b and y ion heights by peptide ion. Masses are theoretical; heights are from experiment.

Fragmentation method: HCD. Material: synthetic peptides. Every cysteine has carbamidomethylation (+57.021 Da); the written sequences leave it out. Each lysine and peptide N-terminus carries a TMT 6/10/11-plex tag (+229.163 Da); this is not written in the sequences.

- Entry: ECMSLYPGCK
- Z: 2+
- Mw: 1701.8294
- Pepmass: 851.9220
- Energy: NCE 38
"m/z","INTENSITY [%]","label"
"359.2128","23","b1"
"376.2757","17","y1"
"519.2435","23","b2"
"536.3064","8","y2"
"593.3278","9","y3"
"650.2839","17","b3"
"690.3806","100","y4"
"737.3160","45","b4"
"850.4000","37","b5"
"853.4440","19","y5"
"966.5280","3","y6"
"1013.4634","22","b6"
"1053.5601","3","y7"
"1167.5376","1","b8"
"1184.6005","1","y8"
"1344.6312","2","y9"

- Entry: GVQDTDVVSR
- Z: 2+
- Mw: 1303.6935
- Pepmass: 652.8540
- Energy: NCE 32
"m/z","INTENSITY [%]","label"
"175.1190","33","y1"
"287.1917","8","b1"
"386.2601","17","b2"
"460.2878","92","y4"
"514.3187","8","b3"
"629.3456","67","b4"
"676.3624","58","y6"
"845.4202","100","b6"
"919.4479","8","y8"
"944.4886","25","b7"
"1043.5570","17","b8"
"1130.5891","17","b9"

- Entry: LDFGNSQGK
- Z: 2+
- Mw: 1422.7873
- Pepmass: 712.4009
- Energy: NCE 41
"m/z","INTENSITY [%]","label"
"343.2543","29","b1"
"376.2757","17","y1"
"433.2972","34","y2"
"458.2812","100","b2"
"561.3558","12","y3"
"605.3496","13","b3"
"648.3878","16","y4"
"662.3711","13","b4"
"762.4307","6","y5"
"776.4140","19","b5"
"819.4522","12","y6"
"863.4460","9","b6"
"966.5206","15","y7"
"991.5046","5","b7"
"1048.5261","3","b8"
"1081.5476","8","y8"

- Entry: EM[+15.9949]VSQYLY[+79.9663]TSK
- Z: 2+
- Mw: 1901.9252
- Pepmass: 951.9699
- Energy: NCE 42
"m/z","INTENSITY [%]","label"
"359.2128","100","b1"
"376.2757","53","y1"
"463.3078","48","y2"
"506.2482","20","b2"
"564.3555","40","y3"
"605.3166","6","b3"
"692.3486","4","b4"
"807.3851","17","y4"
"820.4072","6","b5"
"920.4692","24","y5"
"983.4705","3","b6"
"1083.5325","8","y6"
"1096.5546","2","b7"
"1298.6230","4","y8"
"1397.6915","1","y9"

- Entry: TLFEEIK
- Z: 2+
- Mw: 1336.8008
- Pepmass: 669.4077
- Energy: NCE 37
"m/z","INTENSITY [%]","label"
"331.2179","38","b1"
"376.2757","100","y1"
"444.3019","21","b2"
"489.3598","31","y2"
"591.3704","17","b3"
"618.4024","23","y3"
"720.4130","26","b4"
"747.4450","17","y4"
"849.4556","43","b5"
"894.5134","28","y5"
"962.5396","18","b6"
"1007.5975","16","y6"

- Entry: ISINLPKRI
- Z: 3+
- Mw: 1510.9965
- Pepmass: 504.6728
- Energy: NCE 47
"m/z","INTENSITY [%]","label"
"132.1019","3","y1"
"288.2030","7","y2"
"343.2543","53","b1"
"371.7605","10","y4++"
"428.3025","2","y5++"
"430.2863","100","b2"
"485.3240","4","y6++"
"543.3704","50","b3"
"585.3820","18","y8++"
"657.4133","73","b4"
"742.5137","14","y4"
"770.4974","13","b5"
"855.5977","2","y5"
"969.6407","7","y6"
"1169.7567","7","y8"